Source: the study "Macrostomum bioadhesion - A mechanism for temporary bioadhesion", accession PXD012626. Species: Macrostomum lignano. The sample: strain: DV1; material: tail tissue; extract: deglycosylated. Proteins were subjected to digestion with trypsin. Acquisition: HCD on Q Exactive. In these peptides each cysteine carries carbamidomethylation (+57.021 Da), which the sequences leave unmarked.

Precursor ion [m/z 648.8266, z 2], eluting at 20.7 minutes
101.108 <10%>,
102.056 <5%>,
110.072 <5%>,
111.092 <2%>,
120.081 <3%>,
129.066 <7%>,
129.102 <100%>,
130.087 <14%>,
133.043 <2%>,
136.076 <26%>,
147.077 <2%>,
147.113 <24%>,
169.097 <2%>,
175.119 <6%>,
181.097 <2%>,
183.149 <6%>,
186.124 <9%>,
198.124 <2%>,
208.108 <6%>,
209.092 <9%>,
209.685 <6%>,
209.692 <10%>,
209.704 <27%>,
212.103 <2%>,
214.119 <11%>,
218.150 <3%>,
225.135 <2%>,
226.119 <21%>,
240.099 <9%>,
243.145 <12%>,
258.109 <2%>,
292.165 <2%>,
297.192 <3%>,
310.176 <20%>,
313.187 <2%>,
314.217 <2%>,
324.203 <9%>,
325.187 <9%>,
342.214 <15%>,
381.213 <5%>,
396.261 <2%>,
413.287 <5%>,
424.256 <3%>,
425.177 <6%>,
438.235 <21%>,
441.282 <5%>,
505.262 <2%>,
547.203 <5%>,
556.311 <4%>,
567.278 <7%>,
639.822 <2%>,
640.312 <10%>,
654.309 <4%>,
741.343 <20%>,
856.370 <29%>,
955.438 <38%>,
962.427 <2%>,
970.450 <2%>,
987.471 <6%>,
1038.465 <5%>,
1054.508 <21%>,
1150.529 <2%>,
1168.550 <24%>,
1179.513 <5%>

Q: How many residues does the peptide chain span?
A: The peptide has 12 residues.

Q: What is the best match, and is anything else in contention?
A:
#1 KNVVDSSEGAYK	0.99

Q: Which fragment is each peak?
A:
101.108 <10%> [a1],
102.056 <5%> [immonium E],
110.072 <5%> [none],
111.092 <2%> [none],
120.081 <3%> [none],
129.066 <7%> [internal-GA],
129.102 <100%> [y1-18],
130.087 <14%> [y1-17],
133.043 <2%> [none],
136.076 <26%> [immonium Y],
147.077 <2%> [none],
147.113 <24%> [y1],
169.097 <2%> [none],
175.119 <6%> [none],
181.097 <2%> [none],
183.149 <6%> [none],
186.124 <9%> [internal-NV-28],
198.124 <2%> [none],
208.108 <6%> [none],
209.092 <9%> [none],
209.685 <6%> [none],
209.692 <10%> [none],
209.704 <27%> [none],
212.103 <2%> [none],
214.119 <11%> [internal-NV],
218.150 <3%> [none],
225.135 <2%> [b2-18],
226.119 <21%> [b2-17],
240.099 <9%> [internal-EGA-18],
243.145 <12%> [b2],
258.109 <2%> [internal-EGA],
292.165 <2%> [y2-18],
297.192 <3%> [none],
310.176 <20%> [y2],
313.187 <2%> [internal-NVV],
314.217 <2%> [a3],
324.203 <9%> [b3-18],
325.187 <9%> [b3-17],
342.214 <15%> [b3],
381.213 <5%> [y3],
396.261 <2%> [none],
413.287 <5%> [a4],
424.256 <3%> [b4-17],
425.177 <6%> [none],
438.235 <21%> [y4],
441.282 <5%> [b4],
505.262 <2%> [none],
547.203 <5%> [none],
556.311 <4%> [b5],
567.278 <7%> [y5],
639.822 <2%> [p-18^2+],
640.312 <10%> [p-17^2+],
654.309 <4%> [y6],
741.343 <20%> [y7],
856.370 <29%> [y8],
955.438 <38%> [y9],
962.427 <2%> [none],
970.450 <2%> [b10-17],
987.471 <6%> [b10],
1038.465 <5%> [none],
1054.508 <21%> [y10],
1150.529 <2%> [b11],
1168.550 <24%> [y11],
1179.513 <5%> [none]

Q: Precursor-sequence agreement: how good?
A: Calculated m/z 648.8251 implies an error of +2.2 ppm.

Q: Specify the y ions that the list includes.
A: y1, y2, y3, y4, y5, y6, y7, y8, y9, y10 and y11.

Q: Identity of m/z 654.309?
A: That's y6 at m/z 654.309, in other words the last 6 residues (SEGAYK), charge 1+.